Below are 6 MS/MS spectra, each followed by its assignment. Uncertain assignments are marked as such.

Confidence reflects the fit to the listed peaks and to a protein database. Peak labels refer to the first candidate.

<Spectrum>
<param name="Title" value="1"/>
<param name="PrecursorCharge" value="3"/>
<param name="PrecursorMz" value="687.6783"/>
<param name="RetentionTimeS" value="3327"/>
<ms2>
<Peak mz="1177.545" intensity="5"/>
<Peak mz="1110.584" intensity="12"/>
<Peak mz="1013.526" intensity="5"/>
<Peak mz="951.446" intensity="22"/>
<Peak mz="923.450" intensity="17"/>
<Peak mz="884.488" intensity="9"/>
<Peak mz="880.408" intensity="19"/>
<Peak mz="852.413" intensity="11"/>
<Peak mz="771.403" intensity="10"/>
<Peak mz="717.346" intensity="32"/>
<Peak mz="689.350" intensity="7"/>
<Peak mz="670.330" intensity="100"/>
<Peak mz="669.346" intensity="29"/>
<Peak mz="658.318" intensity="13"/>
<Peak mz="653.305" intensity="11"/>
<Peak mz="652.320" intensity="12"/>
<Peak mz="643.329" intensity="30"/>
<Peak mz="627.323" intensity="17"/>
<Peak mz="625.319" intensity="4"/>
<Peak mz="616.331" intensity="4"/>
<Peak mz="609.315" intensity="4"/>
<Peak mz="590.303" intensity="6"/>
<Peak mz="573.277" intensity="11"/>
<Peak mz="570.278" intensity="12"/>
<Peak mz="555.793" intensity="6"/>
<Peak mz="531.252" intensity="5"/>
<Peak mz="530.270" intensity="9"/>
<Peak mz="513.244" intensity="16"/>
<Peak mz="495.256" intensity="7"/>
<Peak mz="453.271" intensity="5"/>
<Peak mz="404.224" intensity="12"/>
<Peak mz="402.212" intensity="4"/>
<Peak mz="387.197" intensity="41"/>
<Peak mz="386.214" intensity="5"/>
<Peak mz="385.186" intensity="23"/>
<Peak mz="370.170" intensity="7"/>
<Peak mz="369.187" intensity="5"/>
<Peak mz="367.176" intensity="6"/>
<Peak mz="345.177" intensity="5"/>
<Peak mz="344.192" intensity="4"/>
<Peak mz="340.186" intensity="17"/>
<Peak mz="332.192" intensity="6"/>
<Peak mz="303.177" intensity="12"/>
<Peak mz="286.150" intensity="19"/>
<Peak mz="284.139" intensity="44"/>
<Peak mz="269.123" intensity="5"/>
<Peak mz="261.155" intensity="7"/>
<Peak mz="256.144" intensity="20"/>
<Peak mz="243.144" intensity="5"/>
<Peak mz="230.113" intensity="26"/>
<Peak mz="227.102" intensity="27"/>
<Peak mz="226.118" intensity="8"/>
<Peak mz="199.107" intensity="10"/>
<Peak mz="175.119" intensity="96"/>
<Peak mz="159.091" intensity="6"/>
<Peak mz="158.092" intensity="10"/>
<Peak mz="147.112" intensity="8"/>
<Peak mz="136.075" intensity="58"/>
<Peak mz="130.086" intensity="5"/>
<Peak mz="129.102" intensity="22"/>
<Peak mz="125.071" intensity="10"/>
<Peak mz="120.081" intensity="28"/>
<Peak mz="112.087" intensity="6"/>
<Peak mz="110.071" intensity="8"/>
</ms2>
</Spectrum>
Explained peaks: 147.112 y1 +K, 261.155 y2 +N, 332.192 y3 +A, 495.256 y4 +Y, 658.318 y5 +Y, 771.403 y6 +L, 884.488 y7 +L, 1013.526 y8 +E, 1110.584 y9 +P, 555.793 y9²⁺, 570.278 b4, 717.346 b5 +F, 880.408 b6 +Y, 951.446 b7 +A, 1177.545 b9 +PE, 129.102 y1-H2O, 130.086 y1-NH3, 243.144 y2-H2O, 689.350 a5, 852.413 a6, 923.450 a7, 340.186 int. PEL, 453.271 int. PELL, 616.331 int. PELLY, 110.071 imm(H), 112.087 imm(R-NH3), 120.081 imm(F), 136.075 imm(Y)
ID: RH[Oxidation]PYFYAPELLYYANK (tentative); RHP[Oxidation]YFYAPELLYYANK (speculative)

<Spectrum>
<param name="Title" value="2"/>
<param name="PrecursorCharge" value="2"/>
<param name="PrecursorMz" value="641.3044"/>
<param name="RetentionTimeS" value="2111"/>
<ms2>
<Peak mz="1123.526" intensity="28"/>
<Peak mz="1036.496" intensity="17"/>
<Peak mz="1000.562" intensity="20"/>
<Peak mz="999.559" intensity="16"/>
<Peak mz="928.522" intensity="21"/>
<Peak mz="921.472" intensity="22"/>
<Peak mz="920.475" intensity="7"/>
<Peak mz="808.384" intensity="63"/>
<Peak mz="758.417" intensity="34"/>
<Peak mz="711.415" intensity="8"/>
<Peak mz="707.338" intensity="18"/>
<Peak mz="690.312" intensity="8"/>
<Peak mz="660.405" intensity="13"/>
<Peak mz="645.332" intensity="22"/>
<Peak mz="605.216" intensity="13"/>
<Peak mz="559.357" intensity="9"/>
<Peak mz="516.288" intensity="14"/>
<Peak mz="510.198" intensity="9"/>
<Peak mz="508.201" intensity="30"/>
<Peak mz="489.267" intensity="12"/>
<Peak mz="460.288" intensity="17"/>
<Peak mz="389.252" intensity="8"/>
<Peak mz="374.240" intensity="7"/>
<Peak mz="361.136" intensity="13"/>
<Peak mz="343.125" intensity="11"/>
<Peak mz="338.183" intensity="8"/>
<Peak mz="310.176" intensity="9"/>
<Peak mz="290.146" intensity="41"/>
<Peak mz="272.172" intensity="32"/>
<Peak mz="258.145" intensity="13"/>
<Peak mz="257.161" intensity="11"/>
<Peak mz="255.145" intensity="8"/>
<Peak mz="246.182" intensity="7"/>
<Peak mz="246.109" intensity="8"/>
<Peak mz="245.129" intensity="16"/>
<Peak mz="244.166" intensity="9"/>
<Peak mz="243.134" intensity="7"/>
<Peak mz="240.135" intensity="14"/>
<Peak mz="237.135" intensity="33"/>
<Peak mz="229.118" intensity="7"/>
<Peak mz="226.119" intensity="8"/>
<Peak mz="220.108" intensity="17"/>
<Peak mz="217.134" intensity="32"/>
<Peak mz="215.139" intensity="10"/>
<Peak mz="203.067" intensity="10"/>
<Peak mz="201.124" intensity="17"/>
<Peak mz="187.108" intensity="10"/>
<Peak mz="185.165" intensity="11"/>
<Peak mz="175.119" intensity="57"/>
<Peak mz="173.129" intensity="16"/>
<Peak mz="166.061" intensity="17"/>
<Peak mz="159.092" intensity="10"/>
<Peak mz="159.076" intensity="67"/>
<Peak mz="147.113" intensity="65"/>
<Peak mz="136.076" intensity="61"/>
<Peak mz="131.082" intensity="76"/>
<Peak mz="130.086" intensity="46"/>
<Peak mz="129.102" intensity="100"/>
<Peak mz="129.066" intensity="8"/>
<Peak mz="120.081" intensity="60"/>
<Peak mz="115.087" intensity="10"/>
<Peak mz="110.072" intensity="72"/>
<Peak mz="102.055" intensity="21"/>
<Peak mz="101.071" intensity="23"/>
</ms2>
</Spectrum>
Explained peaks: 147.113 y1 +K, 374.240 y3 +NL, 489.267 y4 +D, 707.338 y5 +W[Dioxidation], 808.384 y6 +T, 921.472 y7 +L, 1036.496 y8 +D, 1123.526 y9 +S, 159.076 b2 +SA, 246.109 b3 +S, 361.136 b4 +D, 129.102 y1-H2O, 130.086 y1-NH3, 690.312 y5-NH3, 343.125 b4-H2O, 131.082 a2, 159.092 imm(W)
ID: SASDLTW[Dioxidation]DNLK (good)
Mods: dioxidation on W7 | Mass error: +4.5 ppm | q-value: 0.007

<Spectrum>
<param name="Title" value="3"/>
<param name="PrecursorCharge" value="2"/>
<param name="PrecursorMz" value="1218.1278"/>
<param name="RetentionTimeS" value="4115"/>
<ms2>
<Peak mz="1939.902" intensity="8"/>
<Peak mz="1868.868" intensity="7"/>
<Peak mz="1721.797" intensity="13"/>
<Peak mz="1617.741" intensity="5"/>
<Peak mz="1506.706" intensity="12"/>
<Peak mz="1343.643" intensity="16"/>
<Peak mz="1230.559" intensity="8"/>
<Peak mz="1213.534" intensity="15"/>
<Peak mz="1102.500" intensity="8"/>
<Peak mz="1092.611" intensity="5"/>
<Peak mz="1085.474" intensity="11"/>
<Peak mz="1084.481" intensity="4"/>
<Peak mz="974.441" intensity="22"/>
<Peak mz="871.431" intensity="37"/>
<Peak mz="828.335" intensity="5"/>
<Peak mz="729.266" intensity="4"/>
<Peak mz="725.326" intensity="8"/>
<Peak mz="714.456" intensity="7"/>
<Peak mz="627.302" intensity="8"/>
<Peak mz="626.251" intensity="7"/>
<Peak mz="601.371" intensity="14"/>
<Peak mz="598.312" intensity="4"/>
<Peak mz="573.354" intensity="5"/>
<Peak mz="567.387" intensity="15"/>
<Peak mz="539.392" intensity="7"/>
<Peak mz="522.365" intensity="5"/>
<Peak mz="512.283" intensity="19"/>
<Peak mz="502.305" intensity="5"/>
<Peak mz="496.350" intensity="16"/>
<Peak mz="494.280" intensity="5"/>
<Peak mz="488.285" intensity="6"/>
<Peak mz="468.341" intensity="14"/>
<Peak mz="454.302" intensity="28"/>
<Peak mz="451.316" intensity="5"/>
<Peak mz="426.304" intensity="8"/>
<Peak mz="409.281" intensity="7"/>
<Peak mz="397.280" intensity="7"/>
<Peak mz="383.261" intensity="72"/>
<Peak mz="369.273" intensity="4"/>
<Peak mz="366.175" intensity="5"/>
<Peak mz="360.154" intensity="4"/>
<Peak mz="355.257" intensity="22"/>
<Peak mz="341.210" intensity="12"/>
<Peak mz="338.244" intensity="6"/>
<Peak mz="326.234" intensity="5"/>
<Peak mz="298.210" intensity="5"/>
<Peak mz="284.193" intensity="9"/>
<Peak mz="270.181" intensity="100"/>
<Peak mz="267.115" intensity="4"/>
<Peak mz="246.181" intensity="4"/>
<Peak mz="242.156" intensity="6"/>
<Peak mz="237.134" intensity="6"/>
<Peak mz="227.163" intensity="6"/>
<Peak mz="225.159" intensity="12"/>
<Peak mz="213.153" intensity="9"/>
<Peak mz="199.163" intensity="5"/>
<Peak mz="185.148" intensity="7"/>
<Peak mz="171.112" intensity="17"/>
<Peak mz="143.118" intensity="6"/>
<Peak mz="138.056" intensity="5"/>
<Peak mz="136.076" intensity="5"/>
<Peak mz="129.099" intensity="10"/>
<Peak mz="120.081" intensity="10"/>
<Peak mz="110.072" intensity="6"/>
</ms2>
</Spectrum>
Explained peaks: 246.181 y2 +VK, 512.283 y4 +EH, 871.431 y7 +PFD, 974.441 y8 +C, 1102.500 y9 +Q, 1230.559 y10 +Q, 1343.643 y11 +L, 1506.706 y12 +Y, 1721.797 y14 +SQ, 1868.868 y15 +F, 1939.902 y16 +A, 171.112 b2 +GL, 270.181 b3 +V, 496.350 b5 +LI, 567.387 b6 +A, 714.456 b7 +F, 1092.611 b10 +SQY, 1084.481 y9-H2O, 1085.474 y9-NH3, 1213.534 y10-NH3, 1617.741 y13-NH3, 143.118 a2, 539.392 a6, 237.134 int. HV, 298.210 int. LIA, 360.154 int. PFD, 366.175 int. EHV, 397.280 int. VLIA, 725.326 int. PFDEHV, 110.072 imm(H), 120.081 imm(F), 136.076 imm(Y)
ID: GLVLIAFSQYLQQCPFDEHVK (firm)
Mods: none | Mass error: +2.3 ppm | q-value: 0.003

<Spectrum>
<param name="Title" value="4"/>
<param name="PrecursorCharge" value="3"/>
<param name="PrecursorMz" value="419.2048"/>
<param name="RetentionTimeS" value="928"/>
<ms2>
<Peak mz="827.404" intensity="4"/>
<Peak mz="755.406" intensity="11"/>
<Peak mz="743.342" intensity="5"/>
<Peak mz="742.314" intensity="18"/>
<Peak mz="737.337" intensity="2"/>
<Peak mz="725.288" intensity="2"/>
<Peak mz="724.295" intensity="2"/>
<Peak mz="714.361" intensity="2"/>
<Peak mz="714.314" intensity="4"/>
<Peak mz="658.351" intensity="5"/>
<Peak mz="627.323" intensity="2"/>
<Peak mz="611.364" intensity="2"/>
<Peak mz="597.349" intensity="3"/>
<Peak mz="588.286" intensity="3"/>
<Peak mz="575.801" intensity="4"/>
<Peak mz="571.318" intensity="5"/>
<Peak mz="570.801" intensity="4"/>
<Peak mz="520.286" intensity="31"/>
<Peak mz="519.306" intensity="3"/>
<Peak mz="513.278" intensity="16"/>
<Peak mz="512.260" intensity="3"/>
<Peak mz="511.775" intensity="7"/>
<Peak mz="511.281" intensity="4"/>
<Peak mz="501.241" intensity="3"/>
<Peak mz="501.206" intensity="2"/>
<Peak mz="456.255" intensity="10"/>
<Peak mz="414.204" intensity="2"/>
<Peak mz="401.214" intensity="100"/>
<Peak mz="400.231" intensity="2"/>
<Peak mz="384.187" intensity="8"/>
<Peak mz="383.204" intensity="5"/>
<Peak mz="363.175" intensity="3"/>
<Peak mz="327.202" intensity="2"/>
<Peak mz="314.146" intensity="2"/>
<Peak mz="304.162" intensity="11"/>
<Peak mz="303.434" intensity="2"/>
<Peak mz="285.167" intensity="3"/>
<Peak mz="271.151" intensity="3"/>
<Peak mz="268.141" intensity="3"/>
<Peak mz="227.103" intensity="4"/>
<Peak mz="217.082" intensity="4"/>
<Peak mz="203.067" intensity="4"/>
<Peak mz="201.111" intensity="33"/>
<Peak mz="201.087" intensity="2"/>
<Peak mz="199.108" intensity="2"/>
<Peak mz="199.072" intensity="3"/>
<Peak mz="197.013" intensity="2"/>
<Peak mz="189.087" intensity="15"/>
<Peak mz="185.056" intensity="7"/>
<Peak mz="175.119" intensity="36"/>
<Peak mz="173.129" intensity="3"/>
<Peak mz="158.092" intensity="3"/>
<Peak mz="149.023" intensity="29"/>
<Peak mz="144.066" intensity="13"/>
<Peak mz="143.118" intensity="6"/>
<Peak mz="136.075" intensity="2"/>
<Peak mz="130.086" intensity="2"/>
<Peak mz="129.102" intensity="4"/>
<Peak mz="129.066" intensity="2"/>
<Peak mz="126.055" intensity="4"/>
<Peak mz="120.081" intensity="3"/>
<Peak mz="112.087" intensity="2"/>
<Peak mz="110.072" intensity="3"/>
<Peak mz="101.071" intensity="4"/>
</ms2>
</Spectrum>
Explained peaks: 175.119 y1 +R, 304.162 y2 +E, 401.214 y3 +P, 201.111 y3²⁺, 571.318 y5 +GI, 658.351 y6 +S, 755.406 y7 +P, 456.255 y8²⁺ +R, 513.278 y9²⁺ +N, 501.206 b4, 742.314 b7 +PSG, 158.092 y1-NH3, 383.204 y3-H2O, 384.187 y3-NH3, 724.295 b7-H2O, 725.288 b7-NH3, 203.067 a2, 714.314 a7, 199.108 int. PE-CO, 227.103 int. PE, 271.151 int. NR, 112.087 imm(R-NH3)
ID: [Formyl]-DSNRPSGIPER (tentative); DS[Formyl]NRPSGIPER (speculative)

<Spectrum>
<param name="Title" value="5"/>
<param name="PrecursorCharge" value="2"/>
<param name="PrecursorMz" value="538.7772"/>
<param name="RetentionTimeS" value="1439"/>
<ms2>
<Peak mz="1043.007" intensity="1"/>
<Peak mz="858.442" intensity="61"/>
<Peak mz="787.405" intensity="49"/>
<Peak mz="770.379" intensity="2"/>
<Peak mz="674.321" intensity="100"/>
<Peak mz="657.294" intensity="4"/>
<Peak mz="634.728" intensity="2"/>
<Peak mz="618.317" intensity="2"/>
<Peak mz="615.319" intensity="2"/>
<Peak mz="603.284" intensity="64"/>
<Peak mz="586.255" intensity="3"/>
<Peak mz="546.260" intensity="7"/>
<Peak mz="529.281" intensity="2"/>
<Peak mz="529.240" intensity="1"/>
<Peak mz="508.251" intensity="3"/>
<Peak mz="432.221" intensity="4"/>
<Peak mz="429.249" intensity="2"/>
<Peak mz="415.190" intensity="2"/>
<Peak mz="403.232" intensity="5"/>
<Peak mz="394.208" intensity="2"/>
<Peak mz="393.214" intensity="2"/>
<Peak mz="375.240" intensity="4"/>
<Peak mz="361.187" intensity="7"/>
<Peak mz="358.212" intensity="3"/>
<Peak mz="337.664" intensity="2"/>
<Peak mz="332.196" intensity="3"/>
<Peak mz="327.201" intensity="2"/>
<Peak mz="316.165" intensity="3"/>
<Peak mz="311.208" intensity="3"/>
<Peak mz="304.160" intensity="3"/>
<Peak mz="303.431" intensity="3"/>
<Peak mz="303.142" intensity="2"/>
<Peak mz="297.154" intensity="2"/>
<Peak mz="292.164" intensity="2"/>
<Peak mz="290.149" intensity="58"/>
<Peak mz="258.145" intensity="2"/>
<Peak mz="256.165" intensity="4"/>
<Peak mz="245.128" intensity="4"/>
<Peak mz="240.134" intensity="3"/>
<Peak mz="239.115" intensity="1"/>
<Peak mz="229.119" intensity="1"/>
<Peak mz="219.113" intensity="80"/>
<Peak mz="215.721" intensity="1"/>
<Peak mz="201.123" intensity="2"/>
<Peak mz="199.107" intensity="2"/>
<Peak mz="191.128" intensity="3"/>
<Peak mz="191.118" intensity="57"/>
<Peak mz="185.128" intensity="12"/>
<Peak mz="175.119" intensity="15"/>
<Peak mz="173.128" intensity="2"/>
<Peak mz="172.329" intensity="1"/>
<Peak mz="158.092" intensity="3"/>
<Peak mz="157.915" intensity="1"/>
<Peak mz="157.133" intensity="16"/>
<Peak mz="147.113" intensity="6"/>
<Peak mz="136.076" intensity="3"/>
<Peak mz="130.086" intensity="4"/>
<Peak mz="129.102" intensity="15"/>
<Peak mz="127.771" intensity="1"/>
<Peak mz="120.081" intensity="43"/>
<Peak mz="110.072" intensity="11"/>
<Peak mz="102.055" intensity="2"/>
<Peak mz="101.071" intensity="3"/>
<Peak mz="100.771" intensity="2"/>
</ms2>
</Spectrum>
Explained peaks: 175.119 y1 +R, 304.160 y2 +E, 432.221 y3 +Q, 546.260 y4 +N, 603.284 y5 +G, 674.321 y6 +A, 337.664 y6²⁺, 787.405 y7 +L, 394.208 y7²⁺, 858.442 y8 +A, 219.113 b2 +AF, 290.149 b3 +A, 403.232 b4 +L, 158.092 y1-NH3, 415.190 y3-NH3, 529.240 y4-NH3, 586.255 y5-NH3, 657.294 y6-NH3, 770.379 y7-NH3, 191.118 a2, 375.240 a4, 157.133 int. AL-CO, 185.128 int. AL, 256.165 int. ALA, 332.196 int. FAL, 101.071 imm(Q), 102.055 imm(E), 120.081 imm(F)
ID: AFALAGNQER (firm)
Mods: none | Mass error: -1.1 ppm | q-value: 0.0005 | Specificity: one end was not made by the enzyme

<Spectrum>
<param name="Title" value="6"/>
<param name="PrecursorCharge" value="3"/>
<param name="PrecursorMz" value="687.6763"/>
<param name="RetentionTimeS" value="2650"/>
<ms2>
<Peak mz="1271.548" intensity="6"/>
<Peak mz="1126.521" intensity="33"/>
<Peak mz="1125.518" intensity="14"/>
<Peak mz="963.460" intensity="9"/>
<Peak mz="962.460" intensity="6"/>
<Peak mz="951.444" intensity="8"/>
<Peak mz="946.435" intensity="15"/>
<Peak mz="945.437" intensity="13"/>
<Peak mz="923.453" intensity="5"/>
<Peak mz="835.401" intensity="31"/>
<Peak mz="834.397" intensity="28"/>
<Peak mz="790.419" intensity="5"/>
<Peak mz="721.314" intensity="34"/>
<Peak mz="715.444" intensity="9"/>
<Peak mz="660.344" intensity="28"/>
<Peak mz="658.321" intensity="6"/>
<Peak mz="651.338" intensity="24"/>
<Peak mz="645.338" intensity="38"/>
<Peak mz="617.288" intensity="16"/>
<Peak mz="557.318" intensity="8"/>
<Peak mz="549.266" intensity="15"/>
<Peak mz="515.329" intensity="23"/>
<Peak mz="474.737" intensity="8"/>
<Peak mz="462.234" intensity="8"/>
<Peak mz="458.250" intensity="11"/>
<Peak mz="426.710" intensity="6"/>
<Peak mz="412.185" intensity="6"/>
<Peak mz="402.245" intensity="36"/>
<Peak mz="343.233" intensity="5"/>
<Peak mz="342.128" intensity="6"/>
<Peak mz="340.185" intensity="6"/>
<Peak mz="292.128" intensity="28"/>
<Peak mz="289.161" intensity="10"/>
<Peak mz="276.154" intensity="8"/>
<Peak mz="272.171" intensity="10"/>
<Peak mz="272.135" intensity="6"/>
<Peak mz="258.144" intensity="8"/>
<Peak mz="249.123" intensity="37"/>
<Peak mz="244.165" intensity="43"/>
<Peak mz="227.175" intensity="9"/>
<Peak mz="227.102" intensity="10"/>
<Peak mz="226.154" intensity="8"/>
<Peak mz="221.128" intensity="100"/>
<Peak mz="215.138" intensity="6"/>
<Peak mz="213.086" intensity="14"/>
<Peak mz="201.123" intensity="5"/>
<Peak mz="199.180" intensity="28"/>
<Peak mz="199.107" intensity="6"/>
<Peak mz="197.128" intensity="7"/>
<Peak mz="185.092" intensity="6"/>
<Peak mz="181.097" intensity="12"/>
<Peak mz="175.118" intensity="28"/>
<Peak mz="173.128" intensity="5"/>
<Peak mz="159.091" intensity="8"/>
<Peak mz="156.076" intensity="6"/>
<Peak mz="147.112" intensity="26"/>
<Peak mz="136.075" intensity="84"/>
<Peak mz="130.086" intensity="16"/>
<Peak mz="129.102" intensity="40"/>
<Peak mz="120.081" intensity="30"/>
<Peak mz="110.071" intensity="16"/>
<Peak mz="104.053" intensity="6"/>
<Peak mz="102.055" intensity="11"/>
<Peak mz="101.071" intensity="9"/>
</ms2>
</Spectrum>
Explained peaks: nothing assigned
ID: unknown

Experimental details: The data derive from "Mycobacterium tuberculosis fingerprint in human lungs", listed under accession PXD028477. Organisms in this study: Homo sapiens and Mycobacterium tuberculosis H37Rv. The sample was digested using trypsin. Tandem mass spectra were obtained on Q Exactive HF-X.